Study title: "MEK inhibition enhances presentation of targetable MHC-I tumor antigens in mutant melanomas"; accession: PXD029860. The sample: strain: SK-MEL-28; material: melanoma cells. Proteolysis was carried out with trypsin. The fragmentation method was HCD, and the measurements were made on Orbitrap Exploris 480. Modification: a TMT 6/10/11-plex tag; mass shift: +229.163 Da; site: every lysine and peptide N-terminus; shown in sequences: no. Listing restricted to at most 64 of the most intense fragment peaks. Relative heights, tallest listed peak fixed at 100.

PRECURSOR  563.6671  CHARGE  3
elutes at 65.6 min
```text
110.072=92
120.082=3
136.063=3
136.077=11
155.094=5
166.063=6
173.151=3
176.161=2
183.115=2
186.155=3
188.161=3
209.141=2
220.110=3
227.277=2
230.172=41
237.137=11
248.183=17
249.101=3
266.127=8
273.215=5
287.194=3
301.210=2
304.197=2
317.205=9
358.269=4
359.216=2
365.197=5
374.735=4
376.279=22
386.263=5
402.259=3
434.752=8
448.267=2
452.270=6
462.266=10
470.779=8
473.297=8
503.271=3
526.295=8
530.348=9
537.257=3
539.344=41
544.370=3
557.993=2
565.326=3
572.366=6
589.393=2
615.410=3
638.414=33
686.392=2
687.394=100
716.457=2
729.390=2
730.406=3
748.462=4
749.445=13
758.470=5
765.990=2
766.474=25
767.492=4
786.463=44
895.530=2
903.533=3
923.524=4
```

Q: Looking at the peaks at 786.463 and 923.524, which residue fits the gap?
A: The two peaks differ by 137.061; this matches histidine (H), residue mass 137.059.

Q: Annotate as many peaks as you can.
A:
* 110.072 = immonium H
* 136.077 = immonium Y
* 209.141 = VH-CO internal
* 230.172 = whole tag
* 237.137 = VH internal
* 266.127 = HQ internal
* 287.194 = b1
* 358.269 = a2
* 365.197 = VHQ internal
* 376.279 = y1
* 386.263 = b2
* 452.270 = y5²⁺
* 462.266 = b7²⁺
* 473.297 = b3
* 526.295 = b8²⁺
* 539.344 = y2
* 544.370 = a4
* 557.993 = precursor-NH3³⁺
* 572.366 = b4
* 638.414 = y3
* 687.394 = b5
* 748.462 = y4-H2O
* 749.445 = y4-NH3
* 758.470 = a6
* 766.474 = y4
* 786.463 = b6
* 895.530 = a7
* 903.533 = y5
* 923.524 = b7

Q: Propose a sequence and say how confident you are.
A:
1. GVSVDVHQVYK (prob. 0.99)

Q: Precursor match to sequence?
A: With a calculated m/z of 563.6627, the error comes to +7.8 ppm.

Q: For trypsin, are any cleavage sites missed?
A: No missed sites.

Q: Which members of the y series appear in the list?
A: y1, y2, y3, y4 and y5.

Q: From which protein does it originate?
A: PRELI domain-containing protein 2 (PRELID2, Q8N945), residues 2 to 12.